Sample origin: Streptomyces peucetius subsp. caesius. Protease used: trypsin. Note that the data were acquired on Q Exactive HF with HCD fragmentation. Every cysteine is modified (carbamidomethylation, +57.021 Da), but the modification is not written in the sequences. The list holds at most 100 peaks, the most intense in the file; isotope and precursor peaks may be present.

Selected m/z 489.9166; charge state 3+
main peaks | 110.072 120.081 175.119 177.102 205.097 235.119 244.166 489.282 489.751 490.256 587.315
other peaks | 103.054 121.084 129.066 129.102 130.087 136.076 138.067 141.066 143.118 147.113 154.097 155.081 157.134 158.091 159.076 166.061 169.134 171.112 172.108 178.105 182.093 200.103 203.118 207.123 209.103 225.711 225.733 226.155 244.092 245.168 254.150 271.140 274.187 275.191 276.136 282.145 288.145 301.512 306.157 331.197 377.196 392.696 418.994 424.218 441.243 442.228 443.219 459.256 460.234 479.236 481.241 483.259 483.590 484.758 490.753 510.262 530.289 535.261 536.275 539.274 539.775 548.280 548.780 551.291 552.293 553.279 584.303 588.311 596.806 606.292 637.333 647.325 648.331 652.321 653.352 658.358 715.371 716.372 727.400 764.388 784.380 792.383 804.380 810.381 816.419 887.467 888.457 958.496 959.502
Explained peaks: 147.113 y1 +K; 244.166 y2 +P; 331.197 y3 +S; 459.256 y4 +Q; 530.289 y5 +A; 587.315 y6 +G; 658.358 y7 +A; 715.371 y8 +G; 816.419 y9 +T; 887.467 y10 +A; 958.496 y11 +A; 548.280 y12++ +H; 596.806 y13++ +P; 205.097 b2 +GF; 276.136 b3 +A; 652.321 b7; 810.381 b9 +TG; 129.102 y1-H2O; 130.087 y1-NH3; 226.155 y2-H2O; 441.243 y4-H2O; 442.228 y4-NH3; 539.274 y12-H2O++; 792.383 b9-H2O; 177.102 a2; 129.066 int(GA); 141.066 int(TG-H2O); 159.076 int(TG); 172.108 int(AQ-CO); 200.103 int(AQ); 207.123 int(PH-CO); 209.103 int(HA); 235.119 int(PH); 306.157 int(APH); 377.196 int(APHA); 535.261 int(PHAATG); 110.072 imm. H; 120.081 imm. F; 121.084 imm. F isotope; 178.105 a2 isotope; 245.168 y2 isotope; 539.775 y12-H2O++ isotope; 548.780 y12++ isotope; 716.372 y8 isotope; 959.502 y11 isotope
Rank 1: GFAPHAATGAGAQSPK
Match confidence: 99%
Other contenders: n/a
PTMs: none
Formula: C64H98N20O20
Explained intensity: 60%
Observed mass: 1466.728 Da
Order taken from the database: G1-F2